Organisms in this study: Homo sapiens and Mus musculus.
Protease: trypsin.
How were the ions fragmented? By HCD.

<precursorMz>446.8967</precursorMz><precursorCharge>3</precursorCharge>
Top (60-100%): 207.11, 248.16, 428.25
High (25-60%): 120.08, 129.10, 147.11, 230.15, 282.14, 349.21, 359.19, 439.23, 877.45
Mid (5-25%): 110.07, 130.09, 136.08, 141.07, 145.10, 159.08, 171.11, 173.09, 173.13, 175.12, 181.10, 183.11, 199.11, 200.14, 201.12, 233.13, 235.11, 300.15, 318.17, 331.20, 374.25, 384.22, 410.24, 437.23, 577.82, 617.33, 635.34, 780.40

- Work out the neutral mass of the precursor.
  Neutral mass: 1337.668 Da; formula: (m/z − 1.00728) × 3.

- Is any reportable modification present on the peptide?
  No modifications to list.

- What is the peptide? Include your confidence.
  {"SFNLPYQDARK": "99%"}

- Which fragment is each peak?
  120.08 = imm F, 129.10 = y1-H2O, 130.09 = y1-NH3, 136.08 = imm Y, 147.11 = y1, 207.11 = a2, 235.11 = b2, 374.25 = y3, 439.23 = y7++, 617.33 = y5, 780.40 = y6, 877.45 = y7

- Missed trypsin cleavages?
  1, namely after R10.

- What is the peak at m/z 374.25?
  The identity of the m/z 374.25 peak is y3: the last 3 residues (ARK), charge 1+.